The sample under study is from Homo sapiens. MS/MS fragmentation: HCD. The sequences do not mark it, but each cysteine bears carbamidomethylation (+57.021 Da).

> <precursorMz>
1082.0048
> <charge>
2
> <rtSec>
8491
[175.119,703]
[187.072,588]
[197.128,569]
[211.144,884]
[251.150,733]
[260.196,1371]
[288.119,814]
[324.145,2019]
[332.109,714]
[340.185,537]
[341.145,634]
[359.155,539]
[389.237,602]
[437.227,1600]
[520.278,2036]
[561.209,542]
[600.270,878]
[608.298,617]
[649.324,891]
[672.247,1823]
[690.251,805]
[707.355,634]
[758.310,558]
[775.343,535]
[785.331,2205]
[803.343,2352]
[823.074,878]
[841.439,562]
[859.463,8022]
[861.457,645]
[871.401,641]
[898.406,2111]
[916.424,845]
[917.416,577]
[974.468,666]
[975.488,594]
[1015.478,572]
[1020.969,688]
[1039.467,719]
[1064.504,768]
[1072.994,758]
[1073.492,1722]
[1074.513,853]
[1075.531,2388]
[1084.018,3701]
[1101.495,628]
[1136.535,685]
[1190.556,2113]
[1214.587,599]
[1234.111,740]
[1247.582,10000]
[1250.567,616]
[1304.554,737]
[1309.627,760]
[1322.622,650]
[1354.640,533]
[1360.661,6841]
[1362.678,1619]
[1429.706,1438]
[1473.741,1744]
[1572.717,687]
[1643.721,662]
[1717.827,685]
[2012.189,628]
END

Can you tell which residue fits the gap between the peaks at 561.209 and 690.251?
Delta = 129.042; match: glutamate (E) (residue mass 129.043).

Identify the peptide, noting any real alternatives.
ATGESDELLGDTDPLEMEIK, probability 99%

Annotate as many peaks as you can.
187.072: internal-GE | 211.144: internal-PL | 260.196: y2 | 288.119: internal-TGE | 332.109: internal-ESD | 340.185: internal-PLE | 341.145: b4-H2O | 359.155: b4 | 389.237: y3 | 520.278: y4 | 561.209: b6 | 600.270: internal-PLEME | 649.324: y5 | 672.247: b7-H2O | 690.251: b7 | 775.343: a8 | 785.331: b8-H2O | 803.343: b8 | 841.439: y7-H2O | 859.463: y7 | 898.406: b9-H2O | 916.424: b9 | 974.468: y8 | 1072.994: parent-H2O++ | 1073.492: parent-NH3++ | 1075.531: y9 | 1190.556: y10 | 1247.582: y11 | 1304.554: b13 | 1360.661: y12 | 1473.741: y13 | 1643.721: b16 | 1717.827: y15